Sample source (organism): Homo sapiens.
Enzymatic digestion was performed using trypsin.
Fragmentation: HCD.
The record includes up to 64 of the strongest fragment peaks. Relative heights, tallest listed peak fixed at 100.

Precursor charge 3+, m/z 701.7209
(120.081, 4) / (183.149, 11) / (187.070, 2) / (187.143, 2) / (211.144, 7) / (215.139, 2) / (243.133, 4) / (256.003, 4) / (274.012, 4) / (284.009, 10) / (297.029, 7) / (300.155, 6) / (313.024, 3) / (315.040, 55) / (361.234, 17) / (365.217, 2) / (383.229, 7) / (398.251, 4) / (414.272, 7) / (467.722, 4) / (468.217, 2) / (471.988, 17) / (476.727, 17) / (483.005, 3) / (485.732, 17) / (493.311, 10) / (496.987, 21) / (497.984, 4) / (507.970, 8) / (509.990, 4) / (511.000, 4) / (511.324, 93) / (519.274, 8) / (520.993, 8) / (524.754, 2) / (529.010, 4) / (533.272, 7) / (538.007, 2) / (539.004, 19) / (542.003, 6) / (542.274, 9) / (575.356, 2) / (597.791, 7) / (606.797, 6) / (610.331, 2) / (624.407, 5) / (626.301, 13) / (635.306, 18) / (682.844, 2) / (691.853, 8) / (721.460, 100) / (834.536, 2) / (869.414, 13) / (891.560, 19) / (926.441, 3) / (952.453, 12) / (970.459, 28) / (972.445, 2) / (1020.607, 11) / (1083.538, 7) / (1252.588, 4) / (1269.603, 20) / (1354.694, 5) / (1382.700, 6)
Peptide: QLRPDSGDTLEGLPLPPGLK
Match confidence: confident
Next best: none
Molecular formula: C93H155N25O30 | Monoisotopic mass: 2102.1372 Da | Cleavages seen: 11 of 19 | Protein match: SPRY domain-containing SOCS box protein 3 (SPSB3, Q6PJ21) | Position in protein: 287-306 | Protein's organism: Homo sapiens | Neutral mass: 2102.141 Da | Stretches of unproven order: Q1-R3, P4-D5, S6-D8, P17-K20
Annotated peaks:
y7	721.46
y5	511.32
b9	970.46
b12	1269.60
y9	891.56
b12 2+	635.31
y7 2+	361.23
b9 2+	485.73
b9-H2O 2+	476.73
b12-H2O 2+	626.30
b8	869.41
b9-H2O	952.45
internal LP-CO	183.15
y10	1020.61
b10 2+	542.27
b13 2+	691.85
y4	414.27
b10-H2O 2+	533.27
b10	1083.54
internal LP	211.14
b11-H2O 2+	597.79
b13	1382.70
internal LEG	300.16
b11 2+	606.80
y6	624.41
a13	1354.69
b3	398.25
b12-NH3	1252.59
internal LE	243.13
b5	610.33
internal TL	215.14
internal EG	187.07
internal LPPG	365.22
internal TL-CO	187.14
y8	834.54
b13-H2O 2+	682.84
internal PLPPGL	575.36